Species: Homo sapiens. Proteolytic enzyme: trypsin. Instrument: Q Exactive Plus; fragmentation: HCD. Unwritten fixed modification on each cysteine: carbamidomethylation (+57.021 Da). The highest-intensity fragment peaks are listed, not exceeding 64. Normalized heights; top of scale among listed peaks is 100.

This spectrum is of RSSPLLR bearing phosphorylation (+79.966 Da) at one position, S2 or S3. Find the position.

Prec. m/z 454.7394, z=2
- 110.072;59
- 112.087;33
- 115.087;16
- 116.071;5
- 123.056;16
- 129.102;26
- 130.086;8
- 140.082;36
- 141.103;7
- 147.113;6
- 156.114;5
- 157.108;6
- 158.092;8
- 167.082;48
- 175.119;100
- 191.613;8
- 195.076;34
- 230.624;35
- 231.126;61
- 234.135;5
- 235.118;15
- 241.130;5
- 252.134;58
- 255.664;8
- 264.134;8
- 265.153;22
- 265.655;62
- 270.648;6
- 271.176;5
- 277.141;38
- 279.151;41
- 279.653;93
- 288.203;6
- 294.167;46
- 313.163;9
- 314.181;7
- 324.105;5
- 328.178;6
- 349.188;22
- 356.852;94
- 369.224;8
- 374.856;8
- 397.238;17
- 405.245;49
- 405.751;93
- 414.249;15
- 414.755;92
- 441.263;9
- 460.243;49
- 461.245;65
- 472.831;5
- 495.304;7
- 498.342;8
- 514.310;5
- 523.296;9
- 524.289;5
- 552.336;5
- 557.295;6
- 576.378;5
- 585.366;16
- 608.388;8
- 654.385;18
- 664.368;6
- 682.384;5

The modification is placed on S2, which gives RS[Phospho]SPLLR. Take b2 at 324.105 and y5 at 585.366: this evidence fits S2 and not S3.

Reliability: very likely
Lower-ranked matches: RSS[Phospho]PLLR (long shot)
Annotated peaks, taking the likeliest candidate: {"imm. R-NH3": 112.09, "y1-H2O": 157.11, "y1-NH3": 158.09, "y1": 175.12, "y2-NH3": 271.18, "y2": 288.20, "b3-H3PO4": 313.16, "b2": 324.11, "precursor-H3PO4(2+)": 405.75, "y4": 498.34, "b5-H3PO4": 523.30, "y5": 585.37, "y6-H3PO4": 654.39}